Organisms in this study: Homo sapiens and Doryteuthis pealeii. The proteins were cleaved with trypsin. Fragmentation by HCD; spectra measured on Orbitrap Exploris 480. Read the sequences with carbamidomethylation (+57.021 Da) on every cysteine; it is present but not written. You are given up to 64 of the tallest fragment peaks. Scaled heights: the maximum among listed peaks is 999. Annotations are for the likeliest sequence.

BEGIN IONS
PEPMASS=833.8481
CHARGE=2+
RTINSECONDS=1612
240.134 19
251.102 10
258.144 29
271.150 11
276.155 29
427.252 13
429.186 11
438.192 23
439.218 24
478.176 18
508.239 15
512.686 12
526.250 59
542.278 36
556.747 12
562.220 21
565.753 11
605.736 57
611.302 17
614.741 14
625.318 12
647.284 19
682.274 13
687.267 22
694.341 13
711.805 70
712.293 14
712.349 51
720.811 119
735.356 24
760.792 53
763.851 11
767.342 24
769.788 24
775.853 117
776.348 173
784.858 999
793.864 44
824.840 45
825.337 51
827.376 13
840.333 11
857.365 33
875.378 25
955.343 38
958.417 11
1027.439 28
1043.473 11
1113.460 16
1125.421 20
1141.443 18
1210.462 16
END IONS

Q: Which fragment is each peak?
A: y2 276.16; y3 439.22; y4 526.25; y5 625.32; y6 712.35; y7 827.38; y8 958.42; y9 1125.42; b2 271.15; b3 427.25; b4 542.28; b7 955.34; b7^2 478.18; b9 1141.44; b10^2 614.74; b12^2 760.79; y2-18 258.14; y4-18 508.24; y6-18 694.34; y9-98 1027.44; b5-98 611.30; b7-98 857.37; b7-98^2 429.19; b8-18^2 512.69; b9-98 1043.47; b9-18^2 562.22; b10-18 1210.46; b10-98^2 565.75; b10-18^2 605.74; b11-98^2 647.28; b11-18^2 687.27; b12-98^2 711.81; parent-98^2 784.86; parent-18^2 824.84; parent-17^2 825.34; int(SY) 251.10

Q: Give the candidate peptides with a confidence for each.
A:
1. NRRDS[Phospho]MDSVSYEK - firm, 99%